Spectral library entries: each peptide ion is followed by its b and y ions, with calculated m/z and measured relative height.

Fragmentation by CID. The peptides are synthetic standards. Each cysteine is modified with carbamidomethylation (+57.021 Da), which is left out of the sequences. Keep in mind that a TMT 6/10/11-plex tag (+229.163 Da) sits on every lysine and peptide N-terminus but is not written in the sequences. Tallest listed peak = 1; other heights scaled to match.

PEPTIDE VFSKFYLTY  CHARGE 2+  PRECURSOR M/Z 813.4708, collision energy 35
283.129 | 0.010 (y2)
329.239 | 0.090 (b1)
460.802 | 0.100 (b4²⁺)
476.307 | 0.050 (b2)
534.336 | 0.310 (b5²⁺)
563.339 | 0.030 (b3)
615.868 | 1.000 (b6²⁺)
649.355 | 0.090 (y8²⁺)
672.410 | 0.880 (b7²⁺)
722.934 | 0.690 (b8²⁺)
920.597 | 0.030 (b4)
1063.603 | 0.040 (y6)
1067.665 | 0.040 (b5)
1150.635 | 0.090 (y7)
1230.729 | 0.040 (b6)
1297.703 | 0.210 (y8)
1343.813 | 0.030 (b7)

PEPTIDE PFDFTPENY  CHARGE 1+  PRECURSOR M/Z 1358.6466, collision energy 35
474.291 | 0.070 (b2)
522.219 | 0.020 (y4)
589.318 | 0.890 (b3)
736.387 | 0.370 (b4)
837.434 | 1.000 (b5)
934.487 | 0.020 (b6)
1063.530 | 0.250 (b7)
1177.573 | 0.420 (b8)

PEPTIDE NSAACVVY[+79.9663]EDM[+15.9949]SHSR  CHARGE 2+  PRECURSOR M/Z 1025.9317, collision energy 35
344.213 | 0.130 (b1)
399.210 | 0.070 (y3)
431.245 | 0.250 (b2)
439.177 | 0.100 (y7²⁺)
486.242 | 0.170 (y4)
502.282 | 0.360 (b3)
560.692 | 0.080 (y8²⁺)
573.319 | 0.340 (b4)
610.226 | 0.040 (y9²⁺)
633.277 | 0.620 (y5)
659.760 | 0.090 (y10²⁺)
733.350 | 0.280 (b5)
739.776 | 0.120 (y11²⁺)
748.304 | 0.380 (y6)
775.294 | 0.050 (y12²⁺)
832.418 | 0.350 (b6)
854.329 | 0.210 (y14²⁺)
877.347 | 0.330 (y7)
895.360 | 0.190 (b13²⁺)
931.487 | 1.000 (b7)
938.876 | 0.520 (b14²⁺)
1120.376 | 0.340 (y8)
1174.516 | 0.180 (b8)
1219.445 | 0.300 (y9)
1303.559 | 0.190 (b9)
1318.513 | 0.110 (y10)
1418.586 | 0.910 (b10)
1478.544 | 0.100 (y11)
1549.581 | 0.180 (y12)
1565.621 | 0.100 (b11)
1620.618 | 0.080 (y13)
1652.653 | 0.070 (b12)
1707.650 | 0.090 (y14)
1789.712 | 0.030 (b13)
1876.744 | 0.040 (b14)

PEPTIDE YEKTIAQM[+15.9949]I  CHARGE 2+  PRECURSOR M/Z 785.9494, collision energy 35
279.137 | 0.040 (y2)
393.234 | 0.040 (b1)
407.196 | 0.020 (y3)
478.233 | 0.030 (y4)
490.794 | 0.070 (b4²⁺)
522.276 | 0.090 (b2)
525.315 | 0.030 (y7²⁺)
547.337 | 0.250 (b5²⁺)
582.855 | 0.240 (b6²⁺)
591.317 | 0.060 (y5)
646.884 | 1.000 (b7²⁺)
692.365 | 0.020 (y6)
720.402 | 0.580 (b8²⁺)
879.534 | 0.050 (b3)
980.582 | 0.060 (b4)
1049.623 | 0.080 (y7)
1093.666 | 0.160 (b5)
1164.703 | 0.140 (b6)
1178.665 | 0.040 (y8)
1292.761 | 0.060 (b7)

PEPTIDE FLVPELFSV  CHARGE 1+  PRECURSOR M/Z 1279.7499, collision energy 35
377.239 | 0.080 (b1)
490.323 | 0.390 (b2)
589.391 | 1.000 (b3)
691.366 | 0.210 (y6)
790.435 | 0.070 (y7)
815.486 | 0.300 (b5)
928.570 | 0.270 (b6)
1075.639 | 0.730 (b7)
1162.671 | 0.680 (b8)

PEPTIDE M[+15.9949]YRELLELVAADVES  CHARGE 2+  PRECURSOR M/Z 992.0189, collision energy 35
591.262 | 0.080 (y6)
647.357 | 0.110 (b8²⁺)
690.330 | 0.020 (y7)
696.892 | 0.170 (b9²⁺)
732.410 | 0.230 (b10²⁺)
767.929 | 0.170 (b11²⁺)
803.415 | 0.020 (y8)
825.413 | 1.000 (b4)
874.976 | 0.310 (b13²⁺)
932.457 | 0.020 (y9)
938.497 | 0.060 (b5)
939.498 | 0.560 (b14²⁺)
1051.581 | 0.040 (b6)
1180.623 | 0.060 (b7)
1293.707 | 0.060 (b8)
1392.776 | 0.100 (b9)
1463.813 | 0.040 (b10)
1534.850 | 0.020 (b11)

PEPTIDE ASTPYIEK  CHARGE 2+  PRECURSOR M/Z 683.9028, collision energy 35
301.207 | 0.140 (b1)
376.276 | 0.350 (y1)
388.239 | 0.190 (b2)
391.237 | 0.020 (y4²⁺)
439.763 | 0.010 (y5²⁺)
489.287 | 0.440 (b3)
490.287 | 0.050 (y6²⁺)
505.318 | 0.210 (y2)
618.402 | 0.110 (y3)
749.403 | 0.110 (b5)
781.466 | 0.060 (y4)
862.487 | 0.160 (b6)
878.518 | 1.000 (y5)
979.566 | 0.150 (y6)
991.530 | 0.340 (b7)
1066.598 | 0.290 (y7)

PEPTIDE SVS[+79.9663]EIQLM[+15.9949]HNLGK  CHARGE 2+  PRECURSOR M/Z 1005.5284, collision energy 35
317.202 | 0.010 (b1)
376.276 | 0.130 (y1)
416.271 | 0.040 (b2)
433.297 | 0.090 (y2)
546.381 | 0.050 (y3)
660.424 | 0.090 (y4)
675.820 | 0.010 (b9²⁺)
712.312 | 0.030 (b4)
714.398 | 0.010 (y10²⁺)
789.383 | 0.020 (b11²⁺)
797.483 | 0.180 (y5)
817.894 | 1.000 (b12²⁺)
825.396 | 0.060 (b5)
847.431 | 0.040 (y12²⁺)
944.518 | 0.100 (y6)
953.454 | 0.150 (b6)
1057.603 | 0.100 (y7)
1066.538 | 0.070 (b7)
1185.661 | 0.080 (y8)
1213.574 | 0.050 (b8)
1298.745 | 0.050 (y9)
1350.633 | 0.050 (b9)
1427.788 | 0.070 (y10)
1464.676 | 0.010 (b10)
1577.760 | 0.020 (b11)
1594.786 | 0.020 (y11)
1634.781 | 0.040 (b12)

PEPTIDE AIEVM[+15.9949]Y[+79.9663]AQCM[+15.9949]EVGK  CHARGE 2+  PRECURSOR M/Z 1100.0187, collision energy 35
376.276 | 0.300 (y1)
414.291 | 0.510 (b2)
433.297 | 0.870 (y2)
532.366 | 0.440 (y3)
543.334 | 1.000 (b3)
548.770 | 0.010 (y7²⁺)
642.402 | 0.680 (b4)
661.408 | 0.220 (y4)
779.321 | 0.040 (y10²⁺)
789.438 | 0.250 (b5)
808.444 | 0.130 (y5)
828.855 | 0.060 (y11²⁺)
893.377 | 0.020 (y12²⁺)
949.919 | 0.130 (y13²⁺)
968.474 | 0.580 (y6)
1032.467 | 0.460 (b6)
1103.505 | 0.180 (b7)
1167.570 | 0.390 (y8)
1231.563 | 0.350 (b8)
1391.594 | 0.120 (b9)
1410.600 | 0.200 (y9)
1538.629 | 0.090 (b10)
1557.635 | 0.140 (y10)
1656.703 | 0.200 (y11)
1667.672 | 0.110 (b11)
1766.740 | 0.260 (b12)
1785.746 | 0.100 (y12)
1823.762 | 0.070 (b13)
1898.830 | 0.070 (y13)

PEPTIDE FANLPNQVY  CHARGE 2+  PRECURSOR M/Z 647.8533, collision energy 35
281.150 | 0.125 (y2)
620.304 | 0.875 (y5)
675.403 | 1.000 (b4)
1014.557 | 0.500 (b7)

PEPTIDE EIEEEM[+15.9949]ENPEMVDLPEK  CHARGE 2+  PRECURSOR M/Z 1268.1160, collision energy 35
376.276 | 0.100 (y1)
472.297 | 0.067 (b2)
601.339 | 0.167 (b3)
602.371 | 0.833 (y3)
715.455 | 1.000 (y4)
730.382 | 0.167 (b4)
830.482 | 0.367 (y5)
859.425 | 0.200 (b5)
929.551 | 0.200 (y6)
1006.460 | 0.067 (b6)
1060.591 | 0.167 (y7)
1135.503 | 0.233 (b7)
1189.634 | 0.100 (y8)
1249.546 | 0.333 (b8)
1286.686 | 0.400 (y9)
1400.729 | 0.200 (y10)
1475.641 | 0.133 (b10)
1529.772 | 0.067 (y11)
1606.681 | 0.133 (b11)
1676.807 | 0.067 (y12)
1705.750 | 0.167 (b12)
1805.850 | 0.067 (y13)
1820.777 | 0.467 (b13)
1933.861 | 0.333 (b14)
1934.892 | 0.167 (y14)

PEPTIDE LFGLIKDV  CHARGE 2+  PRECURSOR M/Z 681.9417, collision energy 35
343.254 | 0.130 (b1)
490.323 | 0.080 (b2)
547.344 | 0.060 (b3)
565.889 | 0.170 (b6²⁺)
590.371 | 0.100 (y3)
623.402 | 1.000 (b7²⁺)
660.428 | 0.100 (b4)
703.455 | 0.080 (y4)
773.512 | 0.080 (b5)
816.539 | 0.040 (y5)
873.561 | 0.170 (y6)
1020.629 | 0.290 (y7)

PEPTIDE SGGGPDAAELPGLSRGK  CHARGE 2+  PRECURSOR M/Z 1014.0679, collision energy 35
317.202 | 0.030 (b1)
374.224 | 0.020 (b2)
376.276 | 0.040 (y1)
431.245 | 0.050 (b3)
433.297 | 0.060 (y2)
488.267 | 0.070 (b4)
528.840 | 0.060 (y8²⁺)
585.319 | 0.020 (b5)
589.398 | 0.020 (y3)
628.880 | 0.040 (y10²⁺)
664.398 | 0.480 (y11²⁺)
676.430 | 0.070 (y4)
700.346 | 1.000 (b6)
771.383 | 0.140 (b7)
789.514 | 0.020 (y5)
797.923 | 0.010 (b15²⁺)
798.949 | 0.070 (y14²⁺)
827.460 | 0.050 (y15²⁺)
842.421 | 0.110 (b8)
846.536 | 0.040 (y6)
855.970 | 0.020 (y16²⁺)
943.589 | 0.500 (y7)
971.463 | 0.400 (b9)
1056.673 | 0.250 (y8)
1084.547 | 0.250 (b10)
1181.600 | 0.010 (b11)
1185.715 | 0.060 (y9)
1256.752 | 0.060 (y10)
1327.790 | 0.500 (y11)
1351.706 | 0.010 (b13)
1442.816 | 0.010 (y12)
1539.869 | 0.020 (y13)
1594.839 | 0.010 (b15)
1596.891 | 0.030 (y14)
1653.912 | 0.020 (y15)
1710.934 | 0.010 (y16)